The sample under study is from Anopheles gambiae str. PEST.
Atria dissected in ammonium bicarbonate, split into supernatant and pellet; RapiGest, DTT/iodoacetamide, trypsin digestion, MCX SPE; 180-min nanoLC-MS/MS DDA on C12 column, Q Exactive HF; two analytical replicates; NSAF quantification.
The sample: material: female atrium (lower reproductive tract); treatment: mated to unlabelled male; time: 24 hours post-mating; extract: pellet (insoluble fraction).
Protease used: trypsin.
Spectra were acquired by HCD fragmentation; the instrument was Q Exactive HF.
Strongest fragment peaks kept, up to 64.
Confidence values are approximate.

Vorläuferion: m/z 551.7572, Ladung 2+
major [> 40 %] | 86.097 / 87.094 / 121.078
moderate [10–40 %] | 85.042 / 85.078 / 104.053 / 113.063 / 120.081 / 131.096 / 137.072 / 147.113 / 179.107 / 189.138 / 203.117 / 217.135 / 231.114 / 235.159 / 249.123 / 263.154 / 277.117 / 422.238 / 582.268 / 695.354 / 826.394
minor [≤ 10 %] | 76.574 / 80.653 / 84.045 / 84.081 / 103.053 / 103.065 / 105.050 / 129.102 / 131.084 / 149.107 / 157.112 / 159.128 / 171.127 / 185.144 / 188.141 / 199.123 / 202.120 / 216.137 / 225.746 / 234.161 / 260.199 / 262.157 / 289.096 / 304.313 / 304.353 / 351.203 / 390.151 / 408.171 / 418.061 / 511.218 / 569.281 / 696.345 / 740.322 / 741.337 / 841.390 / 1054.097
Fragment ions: y1 147.113 | y3 351.203 | y4 422.238 | y5 582.268 | y6 695.354 | y7 826.394 | b2 277.117 | y1-18 129.102 | b3-18 390.151 | a2 249.123 | internal C(cam)AG 289.096 | imm(E-18) 84.045 | imm(K-17) 84.081 | imm(L/I) 86.097 | imm(M) 104.053 | imm(F) 120.081
Ranked matches:
- EFMLC(cam)AGFK	high
Mods: carbamidomethylation on C5; Formula: C50H75N11O13S2; Precursor error: +1.0 ppm; Share of listed intensity explained: 34%; Backbone bonds with an ion: 6 of 8; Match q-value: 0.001; Species: Anopheles gambiae; Observed mass: 1101.500 Da